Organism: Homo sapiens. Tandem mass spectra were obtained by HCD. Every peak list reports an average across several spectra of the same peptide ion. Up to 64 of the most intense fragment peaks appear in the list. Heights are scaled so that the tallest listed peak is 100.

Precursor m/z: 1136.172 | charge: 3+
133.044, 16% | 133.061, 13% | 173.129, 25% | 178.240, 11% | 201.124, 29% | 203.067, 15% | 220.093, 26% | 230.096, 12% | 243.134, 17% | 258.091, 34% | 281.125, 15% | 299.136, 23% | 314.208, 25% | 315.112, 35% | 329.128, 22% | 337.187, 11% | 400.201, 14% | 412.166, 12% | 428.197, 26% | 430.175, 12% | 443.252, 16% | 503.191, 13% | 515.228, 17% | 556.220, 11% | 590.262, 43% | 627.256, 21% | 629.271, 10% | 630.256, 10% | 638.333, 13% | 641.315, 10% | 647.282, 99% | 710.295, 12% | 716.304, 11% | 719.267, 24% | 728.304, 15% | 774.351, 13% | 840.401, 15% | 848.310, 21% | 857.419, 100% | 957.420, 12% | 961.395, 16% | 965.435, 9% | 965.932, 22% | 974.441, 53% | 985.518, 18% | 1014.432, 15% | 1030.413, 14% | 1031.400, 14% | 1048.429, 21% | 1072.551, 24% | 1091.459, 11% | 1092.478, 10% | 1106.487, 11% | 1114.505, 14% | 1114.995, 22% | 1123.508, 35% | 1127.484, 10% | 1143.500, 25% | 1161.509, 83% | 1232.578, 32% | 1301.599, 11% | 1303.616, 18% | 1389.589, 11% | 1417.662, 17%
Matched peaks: 133.06 y1; 220.09 y2; 590.26 y5; 647.28 y6; 857.42 y8; 985.52 y9; 1072.55 y10; 1232.58 y11; 1303.62 y12; 1417.66 y13; 974.44 y18++; 1123.51 y21++; 201.12 b2; 314.21 b3; 443.25 b4; 774.35 b7; 1048.43 b9; 1161.51 b10; 203.07 y2-NH3; 629.27 y6-H2O; 630.26 y6-NH3; 840.40 y8-NH3; 965.44 y18-H2O++; 965.93 y18-NH3++; 1114.51 y21-H2O++; 1115.00 y21-NH3++; 641.32 b6-H2O; 1030.41 b9-H2O; 1031.40 b9-NH3; 1143.50 b10-H2O; 173.13 a2; 230.10 PC[Carbamidomethyl]-CO internal; 243.13 LE internal; 258.09 PC[Carbamidomethyl] internal; 281.13 PSN-H2O internal; 299.14 PSN internal; 315.11 GPC[Carbamidomethyl] internal; 329.13 PC[Carbamidomethyl]A internal; 428.20 IGPC[Carbamidomethyl] internal; 430.18 PC[Carbamidomethyl]AT internal; 503.19 DC[Carbamidomethyl]NL internal; 556.22 PSNPC[Carbamidomethyl] internal; 627.26 PSNPC[Carbamidomethyl]A internal; 638.33 PIGPC[Carbamidomethyl]L internal; 133.04 imm. C(cam)
Assignment: SLLESEDC[Carbamidomethyl]NLPSNPC[Carbamidomethyl]ATTNAC[Carbamidomethyl]SKPIGPC[Carbamidomethyl]LSN
Probability: 99%
Mods: carbamidomethylation on C8, carbamidomethylation on C15, carbamidomethylation on C21 and carbamidomethylation on C28 | Formula: C137H224N40O53S4 | Theoretical neutral mass: 3405.4945 Da | Source protein: Keratin, type I cuticular Ha1 (KRT31, Q15323) | Species: Homo sapiens